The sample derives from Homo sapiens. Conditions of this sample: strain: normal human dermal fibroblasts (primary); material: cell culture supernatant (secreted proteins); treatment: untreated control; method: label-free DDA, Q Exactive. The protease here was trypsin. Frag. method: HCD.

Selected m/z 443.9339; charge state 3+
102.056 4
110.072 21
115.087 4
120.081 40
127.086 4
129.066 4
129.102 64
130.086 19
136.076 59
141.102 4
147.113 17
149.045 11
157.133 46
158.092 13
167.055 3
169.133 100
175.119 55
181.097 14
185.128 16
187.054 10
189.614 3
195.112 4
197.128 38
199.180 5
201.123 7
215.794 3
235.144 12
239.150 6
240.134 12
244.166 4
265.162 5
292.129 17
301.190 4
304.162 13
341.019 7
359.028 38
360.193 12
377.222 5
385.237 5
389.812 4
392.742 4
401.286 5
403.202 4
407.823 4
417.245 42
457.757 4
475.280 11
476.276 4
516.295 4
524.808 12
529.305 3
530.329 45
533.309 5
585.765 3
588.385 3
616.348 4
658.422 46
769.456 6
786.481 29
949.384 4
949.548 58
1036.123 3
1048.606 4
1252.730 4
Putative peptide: LAPVYQKLLER
P(correct): 99%
Molecular formula: C62H104N16O16 | Calculated mass: 1328.7816 Da | Precursor mass error: -1.3 ppm | Intensity explained: 63% | Precursor neutral mass: 1328.780 Da
Identified fragments: imm. E 102.056 | imm. Y 136.076 | a2 157.133 | y1-NH3 158.092 | int PV-CO 169.133 | y1 175.119 | b2 185.128 | int PV 197.128 | int YQ 292.129 | y2 304.162 | int PVY 360.193 | y6-NH3++ 385.237 | y3 417.245 | y7++ 475.280 | y8-NH3++ 516.295 | y8++ 524.808 | y4 530.329 | int YQKL 533.309 | int PVYQK 616.348 | y5 658.422 | y6-NH3 769.456 | y6 786.481 | y7 949.548 | y8 1048.606